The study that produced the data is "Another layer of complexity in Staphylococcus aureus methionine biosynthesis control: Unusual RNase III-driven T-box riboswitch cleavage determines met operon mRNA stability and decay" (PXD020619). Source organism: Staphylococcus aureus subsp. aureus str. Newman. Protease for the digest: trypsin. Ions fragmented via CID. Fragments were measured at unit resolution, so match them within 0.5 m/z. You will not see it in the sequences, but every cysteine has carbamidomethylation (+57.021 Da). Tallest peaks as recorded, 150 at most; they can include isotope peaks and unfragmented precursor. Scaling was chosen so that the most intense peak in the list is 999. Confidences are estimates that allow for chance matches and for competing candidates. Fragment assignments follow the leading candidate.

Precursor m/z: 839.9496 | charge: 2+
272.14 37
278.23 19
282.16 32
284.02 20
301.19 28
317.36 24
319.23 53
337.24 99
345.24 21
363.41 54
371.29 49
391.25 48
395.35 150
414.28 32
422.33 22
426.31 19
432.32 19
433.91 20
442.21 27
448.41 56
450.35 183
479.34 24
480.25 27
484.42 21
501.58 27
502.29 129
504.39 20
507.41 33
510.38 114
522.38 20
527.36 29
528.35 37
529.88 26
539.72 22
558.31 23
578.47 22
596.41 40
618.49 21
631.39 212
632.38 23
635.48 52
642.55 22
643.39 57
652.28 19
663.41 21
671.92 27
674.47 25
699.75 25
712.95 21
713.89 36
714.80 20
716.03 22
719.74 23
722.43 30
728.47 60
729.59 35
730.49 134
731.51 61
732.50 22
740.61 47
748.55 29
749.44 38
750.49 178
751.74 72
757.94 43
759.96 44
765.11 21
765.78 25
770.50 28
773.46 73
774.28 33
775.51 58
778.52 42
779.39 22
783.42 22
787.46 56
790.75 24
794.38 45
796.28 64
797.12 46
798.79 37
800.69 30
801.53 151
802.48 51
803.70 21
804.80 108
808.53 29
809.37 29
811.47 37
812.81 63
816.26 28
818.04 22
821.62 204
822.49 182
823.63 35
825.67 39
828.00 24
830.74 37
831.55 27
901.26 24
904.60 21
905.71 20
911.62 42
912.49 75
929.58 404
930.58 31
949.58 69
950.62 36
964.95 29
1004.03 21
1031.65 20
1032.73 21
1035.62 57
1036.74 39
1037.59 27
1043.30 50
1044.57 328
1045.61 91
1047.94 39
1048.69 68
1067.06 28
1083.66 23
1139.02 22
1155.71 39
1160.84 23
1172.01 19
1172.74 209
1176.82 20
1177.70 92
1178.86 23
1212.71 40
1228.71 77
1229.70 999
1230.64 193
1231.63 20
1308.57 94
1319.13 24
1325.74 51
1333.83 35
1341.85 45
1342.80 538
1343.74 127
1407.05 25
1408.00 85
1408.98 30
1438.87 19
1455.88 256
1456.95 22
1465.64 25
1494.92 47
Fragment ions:
371.29  y3 +VSR[Label:13C(6)15N(4)]
502.29  y4 +M
631.39  y5 +E
730.49  y6 +V
801.53  y7 +A
929.58  y8 +Q
1044.57  y9 +D
1172.74  y10 +Q
1229.70  y11 +G
1342.80  y12 +I
1455.88  y13 +I
337.24  b3 +SK[Label:13C(6)15N(2)]I
450.35  b4 +I
507.41  b5 +G
635.48  b6 +Q
750.49  b7 +D
949.58  b9 +QA
1048.69  b10 +V
1177.70  b11 +E
1408.00  b13 +MV
1494.92  b14 +S
912.49  y8-NH3
1325.74  y12-NH3
319.23  b3-H2O
432.32  b4-H2O
618.49  b6-NH3
1031.65  b10-NH3
632.38  y5 iso1
731.51  y6 iso1
802.48  y7 iso1
930.58  y8 iso1
950.62  b9 iso1
1045.61  y9 iso1
1178.86  b11 iso1
1230.64  y11 iso1
1343.74  y12 iso1
1408.98  b13 iso1
1456.95  y13 iso1
Peptide call: SK[Label:13C(6)15N(2)]IIGQDQAVEMVSR[Label:13C(6)15N(4)]
ID confidence: 0.99
Other contenders: none
Monoisotopic mass: 1677.8839 Da
Mass error: +0.5 ppm
Share of listed intensity explained: 55%
Bonds covered: 13 of 14
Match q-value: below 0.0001
Organism: Staphylococcus aureus
Observed mass: 1677.885 Da
Stretches of unproven order: S1-K2